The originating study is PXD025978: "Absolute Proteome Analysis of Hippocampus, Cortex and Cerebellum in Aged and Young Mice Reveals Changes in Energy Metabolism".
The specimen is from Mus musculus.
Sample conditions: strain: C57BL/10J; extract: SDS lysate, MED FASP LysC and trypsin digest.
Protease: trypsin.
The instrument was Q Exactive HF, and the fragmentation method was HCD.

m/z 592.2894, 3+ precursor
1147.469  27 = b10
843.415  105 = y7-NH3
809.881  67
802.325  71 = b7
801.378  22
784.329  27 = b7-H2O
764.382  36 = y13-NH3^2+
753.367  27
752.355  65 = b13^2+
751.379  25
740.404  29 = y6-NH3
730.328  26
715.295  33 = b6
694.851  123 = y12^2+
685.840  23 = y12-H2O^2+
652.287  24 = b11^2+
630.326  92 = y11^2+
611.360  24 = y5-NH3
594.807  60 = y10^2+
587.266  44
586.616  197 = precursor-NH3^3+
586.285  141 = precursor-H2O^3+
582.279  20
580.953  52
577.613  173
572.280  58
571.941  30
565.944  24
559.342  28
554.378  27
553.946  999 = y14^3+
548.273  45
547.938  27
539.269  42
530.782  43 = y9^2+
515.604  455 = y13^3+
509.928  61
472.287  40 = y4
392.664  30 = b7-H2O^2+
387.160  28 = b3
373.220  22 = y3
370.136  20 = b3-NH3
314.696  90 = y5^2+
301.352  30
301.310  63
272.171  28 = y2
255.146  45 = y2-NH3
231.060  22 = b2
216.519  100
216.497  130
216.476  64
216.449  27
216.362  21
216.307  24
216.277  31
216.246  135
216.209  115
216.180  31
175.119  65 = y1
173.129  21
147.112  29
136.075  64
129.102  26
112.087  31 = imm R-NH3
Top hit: DDREAQSICERVTPR - 0.99
Modified residues: none; Calculated monoisotopic mass: 1773.8428 Da; Share of listed intensity explained: 64%; Bond coverage: 12 of 14